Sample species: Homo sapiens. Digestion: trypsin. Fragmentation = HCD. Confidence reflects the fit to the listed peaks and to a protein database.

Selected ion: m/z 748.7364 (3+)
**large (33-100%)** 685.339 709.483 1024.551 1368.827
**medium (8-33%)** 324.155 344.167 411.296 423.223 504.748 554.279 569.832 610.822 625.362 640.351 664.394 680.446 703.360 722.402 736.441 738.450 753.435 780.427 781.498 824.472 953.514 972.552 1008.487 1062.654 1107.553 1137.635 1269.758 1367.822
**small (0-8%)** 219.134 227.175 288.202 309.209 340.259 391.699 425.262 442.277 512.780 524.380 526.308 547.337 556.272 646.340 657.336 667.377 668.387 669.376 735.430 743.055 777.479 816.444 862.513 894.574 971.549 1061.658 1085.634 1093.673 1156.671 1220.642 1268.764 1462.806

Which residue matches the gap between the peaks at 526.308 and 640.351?
That is a gap of 114.043, so it matches asparagine (N) (residue mass 114.043).

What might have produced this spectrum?
#1 [Carbamyl]-SGRPPFPPEVLAEALNTHLR: 99%

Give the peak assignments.
y2 = 288.202; internal PPE = 324.155; b3 = 344.167; b7++ = 391.699; internal PPEV = 423.223; y3 = 425.262; b9++ = 504.748; y9++ = 512.780; y4 = 526.308; b10++ = 554.279; b11++ = 610.822; y5 = 640.351; b12++ = 646.340; b6 = 685.339; y6-H2O = 735.430; parent-NH3+++ = 743.055; y6 = 753.435; y14++ = 780.427; y7 = 824.472; y8 = 953.514; b9 = 1008.487; y9 = 1024.551; b10 = 1107.553; y10 = 1137.635; b11 = 1220.642; y13 = 1462.806

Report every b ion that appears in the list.
b3, b6, b7, b9, b10, b11 and b12.